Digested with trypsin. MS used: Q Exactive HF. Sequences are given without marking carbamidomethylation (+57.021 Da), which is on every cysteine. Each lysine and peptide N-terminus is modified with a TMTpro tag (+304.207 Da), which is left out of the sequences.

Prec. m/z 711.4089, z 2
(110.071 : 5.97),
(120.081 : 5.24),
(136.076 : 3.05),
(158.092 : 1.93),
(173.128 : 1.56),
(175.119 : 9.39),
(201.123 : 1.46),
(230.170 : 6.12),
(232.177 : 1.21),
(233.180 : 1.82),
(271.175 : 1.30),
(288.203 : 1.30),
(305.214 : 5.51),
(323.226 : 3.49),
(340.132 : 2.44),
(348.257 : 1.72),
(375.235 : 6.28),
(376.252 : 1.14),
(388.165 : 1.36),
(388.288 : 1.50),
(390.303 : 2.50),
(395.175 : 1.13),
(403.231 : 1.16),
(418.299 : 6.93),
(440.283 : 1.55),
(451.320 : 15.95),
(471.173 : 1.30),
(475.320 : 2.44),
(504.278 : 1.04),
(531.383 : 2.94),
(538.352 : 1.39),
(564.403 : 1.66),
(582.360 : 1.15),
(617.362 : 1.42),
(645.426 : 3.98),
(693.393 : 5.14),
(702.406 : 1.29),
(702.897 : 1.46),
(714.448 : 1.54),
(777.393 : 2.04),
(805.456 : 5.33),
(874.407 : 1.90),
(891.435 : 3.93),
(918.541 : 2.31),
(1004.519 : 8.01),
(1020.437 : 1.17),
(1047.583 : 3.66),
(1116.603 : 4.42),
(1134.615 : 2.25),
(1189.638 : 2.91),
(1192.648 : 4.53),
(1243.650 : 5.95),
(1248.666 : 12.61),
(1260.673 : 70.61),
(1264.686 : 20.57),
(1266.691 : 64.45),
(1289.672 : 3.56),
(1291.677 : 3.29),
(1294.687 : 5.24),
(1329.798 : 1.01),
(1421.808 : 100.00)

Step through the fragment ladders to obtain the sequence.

The neutral mass is 1420.803 Da for the 2+ precursor at m/z 711.4089.

y ladder, starting at 19.018 for water plus a proton, read from the C-terminus:
y1 175.119: +156.101 = R
y2 288.203: +113.084 = L/I
y3 375.235: +87.032 = S
y4 504.278: +129.043 = E
y5 617.362: +113.084 = L/I
y6 777.393: +160.031 = C(+57.02)
y7 891.435: +114.042 = N
y8 1004.519: +113.084 = L/I
Going from the last y ion to the whole peptide (MH+): 417.29 = L/I with the terminal +304.21

b series, read from the N-terminus, beginning at a proton (1.007):
b1 418.299: +417.292 = L/I with the terminal +304.21
b2 531.383: +113.084 = L/I
b3 645.426: +114.043 = N
b4 805.456: +160.030 = C(+57.02)
b5 918.541: +113.085 = L/I
b6 1047.583: +129.042 = E
b7 1134.615: +87.032 = S
Going from the last b ion to the whole peptide (MH+ minus water): 269.18 = a gap consistent with L/I + R

The spectrum is assigned to LLNCLESLR, calculated mass 1420.803 Da. Note that the steps do not separate L from I.

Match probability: 99%
Peak annotations: y1-NH3 at 158.092; y1 at 175.119; y2-NH3 at 271.175; y2 at 288.203; whole tag at 305.214; y3 at 375.235; a1 at 390.303; b1 at 418.299; y4 at 504.278; b2 at 531.383; y5 at 617.362; b3 at 645.426; prec-H2O²⁺ at 702.406; prec-NH3²⁺ at 702.897; y6 at 777.393; b4 at 805.456; y7-NH3 at 874.407; y7 at 891.435; b5 at 918.541; y8 at 1004.519; b6 at 1047.583; b7-H2O at 1116.603; b7 at 1134.615; prec at 1421.808